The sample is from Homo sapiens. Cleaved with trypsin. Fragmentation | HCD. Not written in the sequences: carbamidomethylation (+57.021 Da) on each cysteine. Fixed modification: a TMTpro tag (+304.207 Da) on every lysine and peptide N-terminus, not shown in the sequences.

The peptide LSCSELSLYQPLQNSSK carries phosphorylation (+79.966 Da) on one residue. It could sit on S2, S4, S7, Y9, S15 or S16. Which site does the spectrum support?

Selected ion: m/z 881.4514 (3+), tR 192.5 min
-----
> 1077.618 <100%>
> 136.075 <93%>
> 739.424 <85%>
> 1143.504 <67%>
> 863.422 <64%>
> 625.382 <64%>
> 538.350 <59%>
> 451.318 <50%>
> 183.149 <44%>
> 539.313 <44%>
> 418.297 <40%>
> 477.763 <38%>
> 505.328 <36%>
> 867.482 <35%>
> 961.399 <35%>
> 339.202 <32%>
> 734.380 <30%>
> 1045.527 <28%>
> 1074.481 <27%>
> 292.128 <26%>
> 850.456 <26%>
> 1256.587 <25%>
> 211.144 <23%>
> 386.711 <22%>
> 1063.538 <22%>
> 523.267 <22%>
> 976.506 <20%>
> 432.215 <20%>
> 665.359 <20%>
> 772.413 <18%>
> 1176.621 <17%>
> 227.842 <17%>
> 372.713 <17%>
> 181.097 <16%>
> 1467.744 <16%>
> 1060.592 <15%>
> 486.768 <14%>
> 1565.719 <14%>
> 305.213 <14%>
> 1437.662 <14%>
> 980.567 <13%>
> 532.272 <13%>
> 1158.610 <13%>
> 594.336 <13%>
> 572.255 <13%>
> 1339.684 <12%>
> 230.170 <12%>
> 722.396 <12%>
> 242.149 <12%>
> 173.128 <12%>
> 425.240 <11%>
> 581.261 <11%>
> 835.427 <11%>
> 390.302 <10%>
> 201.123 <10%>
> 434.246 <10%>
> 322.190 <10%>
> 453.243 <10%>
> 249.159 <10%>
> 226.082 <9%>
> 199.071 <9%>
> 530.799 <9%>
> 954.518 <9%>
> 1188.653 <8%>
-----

Checked against b2+ at 505.328 and b3+ at 665.359: S4 fits, no fit for S2. The fragment evidence, b5+ at 961.399 and b6+ at 1074.481, agrees with S4 but not with S7. When tested against b5+ at 961.399 and b6+ at 1074.481, the placement at S4 holds and the placement at Y9 does not. The answer is S4, corresponding to LSCS[Phospho]ELSLYQPLQNSSK.

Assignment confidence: 99%
Fragment matches: 1077.618 [y7+], 136.075 [Imm-Y], 739.424 [y4+], 1143.504 [b7-H2O+], 863.422 [b5-H3PO4+], 625.382 [y3+], 538.350 [y2+], 451.318 [y1+], 183.149 [PL-CO internal], 539.313 [y7++], 418.297 [b1+], 505.328 [b2+], 867.482 [y5+], 961.399 [b5+], 339.202 [QPL internal], 734.380 [b4-H3PO4+], 1074.481 [b6+], 292.128 [YQ internal], 850.456 [y5-NH3+], 1256.587 [b8-H2O+], 211.144 [PL internal], 1063.538 [b7-H3PO4+], 976.506 [b6-H3PO4+], 665.359 [b3+], 1176.621 [b8-H3PO4+], 1467.744 [b10-H3PO4+], 1060.592 [y7-NH3+], 1565.719 [b10+], 305.213 [cleaved tag], 1437.662 [b9+], 980.567 [y6+], 594.336 [y8-H2O++], 1339.684 [b9-H3PO4+], 722.396 [y4-NH3+], 242.149 [LQ internal], 173.128 [LS-CO internal], 425.240 [y5-H2O++], 390.302 [a1+], 201.123 [LS internal], 434.246 [y5++], 453.243 [PLQN internal], 530.799 [y7-NH3++], 1188.653 [y8-NH3+]